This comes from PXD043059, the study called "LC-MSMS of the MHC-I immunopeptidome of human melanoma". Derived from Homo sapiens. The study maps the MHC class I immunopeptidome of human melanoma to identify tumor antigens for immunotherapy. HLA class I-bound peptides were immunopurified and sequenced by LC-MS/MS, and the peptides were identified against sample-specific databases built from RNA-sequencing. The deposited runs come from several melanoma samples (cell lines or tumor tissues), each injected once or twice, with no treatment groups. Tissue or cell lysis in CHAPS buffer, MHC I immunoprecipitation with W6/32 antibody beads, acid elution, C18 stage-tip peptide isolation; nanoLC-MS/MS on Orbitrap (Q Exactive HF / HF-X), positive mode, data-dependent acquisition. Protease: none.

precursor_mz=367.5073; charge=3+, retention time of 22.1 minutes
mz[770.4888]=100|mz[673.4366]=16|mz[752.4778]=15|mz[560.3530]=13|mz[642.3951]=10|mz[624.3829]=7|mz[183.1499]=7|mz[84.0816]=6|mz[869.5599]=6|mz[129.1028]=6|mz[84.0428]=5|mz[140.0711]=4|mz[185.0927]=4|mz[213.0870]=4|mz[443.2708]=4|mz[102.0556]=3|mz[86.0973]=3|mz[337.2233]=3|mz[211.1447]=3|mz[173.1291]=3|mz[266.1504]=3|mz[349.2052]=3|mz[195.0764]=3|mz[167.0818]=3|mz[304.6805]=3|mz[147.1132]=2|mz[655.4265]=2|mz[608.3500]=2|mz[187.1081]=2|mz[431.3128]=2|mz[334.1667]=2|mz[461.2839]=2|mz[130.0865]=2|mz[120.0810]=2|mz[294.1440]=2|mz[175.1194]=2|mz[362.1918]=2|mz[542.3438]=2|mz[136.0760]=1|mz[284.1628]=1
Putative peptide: EM[Oxidation]TDFTRGK - 0.90
Chemical formula: C45H73N13O17S | Monoisotopic mass: 1099.4968 Da | Intensity explained: 15% | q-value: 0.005 | Residues whose order the peaks leave open: E1-T3, T6-G8
Ion assignments:
  84.08 Imm-K-NH3
  102.06 a1
  120.08 Imm-F
  129.10 y1-H2O
  130.09 y1-NH3
  147.11 y1
  187.11 y2-NH3
  213.09 b2-CH4SO
  304.68 y5++
  362.19 y6++
  443.27 y4-H2O
  461.28 y4
  608.35 y5
Probable second peptide in the scan: ETVPLERKK, charge 3, m/z 367.22; its peaks: y3 431.31, y4 560.35, y5 673.44, y6 770.49, y7 869.56